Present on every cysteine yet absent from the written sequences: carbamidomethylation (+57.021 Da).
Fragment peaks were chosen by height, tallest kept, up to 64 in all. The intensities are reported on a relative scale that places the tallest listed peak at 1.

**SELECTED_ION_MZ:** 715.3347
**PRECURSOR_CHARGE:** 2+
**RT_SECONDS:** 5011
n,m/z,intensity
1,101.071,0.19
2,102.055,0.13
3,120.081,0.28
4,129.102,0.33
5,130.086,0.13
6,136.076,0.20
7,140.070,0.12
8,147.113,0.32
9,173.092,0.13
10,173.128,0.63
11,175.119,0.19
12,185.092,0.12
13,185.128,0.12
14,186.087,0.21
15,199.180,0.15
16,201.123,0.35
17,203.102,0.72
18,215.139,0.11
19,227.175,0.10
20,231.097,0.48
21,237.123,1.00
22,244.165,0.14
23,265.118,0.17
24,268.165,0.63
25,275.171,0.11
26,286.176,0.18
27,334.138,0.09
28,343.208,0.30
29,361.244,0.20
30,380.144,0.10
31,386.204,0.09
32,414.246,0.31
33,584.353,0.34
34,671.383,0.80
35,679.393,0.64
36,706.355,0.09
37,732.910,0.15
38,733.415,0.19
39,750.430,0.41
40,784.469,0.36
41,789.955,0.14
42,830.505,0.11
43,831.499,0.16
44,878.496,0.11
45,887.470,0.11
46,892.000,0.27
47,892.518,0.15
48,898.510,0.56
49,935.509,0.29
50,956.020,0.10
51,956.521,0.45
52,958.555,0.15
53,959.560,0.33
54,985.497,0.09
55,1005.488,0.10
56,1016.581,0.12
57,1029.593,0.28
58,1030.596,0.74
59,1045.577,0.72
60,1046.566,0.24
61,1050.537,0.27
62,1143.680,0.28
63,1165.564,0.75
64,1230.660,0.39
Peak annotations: {"237.123": "a(2)", "1165.564": "y(10)", "679.393": "y(5)", "750.430": "y(6)", "935.509": "y(8)", "120.081": "immonium F", "1050.537": "y(9)", "136.076": "immonium Y", "101.071": "immonium Q", "175.119": "y(1)", "265.118": "b(2)", "878.496": "y(7)", "380.144": "b(3)"}
Matches:
1) TYDDGQAPFLFR - 90%
Molecular formula: C66H92N16O20; Theoretical neutral mass: 1428.6674 Da; Mass error: -8.8 ppm; Intensity explained: 25%; Cleavages seen: 7 of 11; Observed mass: 1428.655 Da; Residues whose order the peaks leave open: T1-Y2, P8-F11
Likely co-fragmented peptide: SIGQFNLSGIAPAR (2+, m/z 715.89): b(2) 201.123, y(3) 343.208, b(4) 386.204, y(4) 414.246, y(6) 584.353, y(7) 671.383, y(8) 784.469, y(9) 898.510, y(10) 1045.577, y(12) 1230.660

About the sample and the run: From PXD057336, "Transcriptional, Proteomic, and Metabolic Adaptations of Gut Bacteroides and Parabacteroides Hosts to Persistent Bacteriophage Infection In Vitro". Digestion was done with trypsin. Instrument = Orbitrap Exploris 480; fragmentation = HCD.